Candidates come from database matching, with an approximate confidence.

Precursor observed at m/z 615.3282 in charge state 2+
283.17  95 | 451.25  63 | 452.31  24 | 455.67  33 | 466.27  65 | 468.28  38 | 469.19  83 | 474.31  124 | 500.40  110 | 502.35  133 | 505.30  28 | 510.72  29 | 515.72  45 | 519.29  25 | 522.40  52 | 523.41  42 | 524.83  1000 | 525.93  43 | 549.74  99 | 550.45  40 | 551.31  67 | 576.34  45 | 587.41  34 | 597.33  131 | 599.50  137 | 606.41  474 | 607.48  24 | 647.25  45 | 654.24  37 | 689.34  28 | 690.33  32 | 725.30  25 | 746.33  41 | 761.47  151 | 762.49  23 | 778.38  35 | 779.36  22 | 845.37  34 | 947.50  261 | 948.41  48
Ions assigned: y2 +TY 283.17; y3 +W 469.19; y5 +GA 597.33; y6 +G 654.24; y7 +A 725.30; b2 +[TMTpro]-TV 505.30; b3 +A 576.34; b5 +GG 690.33; b6 +A 761.47; b7 +W 947.50; y3-H2O 451.25; parent-H2O²⁺ 606.41; y3-H2O M+1 452.31; b6 M+1 762.49; b7 M+1 948.41
Suggested sequence: [TMTpro]-TVAGGAWTY
ID confidence: near certain, 99%
Close rivals: nothing close
Monoisotopic mass: 1228.6413 Da; Precursor mass error: +0.5 ppm; Protein: Large ribosomal subunit protein eL43 (RPL37A, P61513); Species: Homo sapiens; Order taken from the database: T1-V2, T8-Y9

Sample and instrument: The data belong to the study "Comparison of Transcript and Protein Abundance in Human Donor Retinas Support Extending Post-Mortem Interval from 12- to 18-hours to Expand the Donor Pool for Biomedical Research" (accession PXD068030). Organism: Homo sapiens. Experimental condition: material: retina (macular punch inferior to fovea); mixed in multiplex: post-mortem interval 12 h and 18 h, 7 donors; fraction: high pH fraction 23% acetonitrile. Peptides were produced with trypsin as the protease. Instrument used: Orbitrap Eclipse. Fragmentation used: CID. Fragment m/z values are accurate only to about 0.5.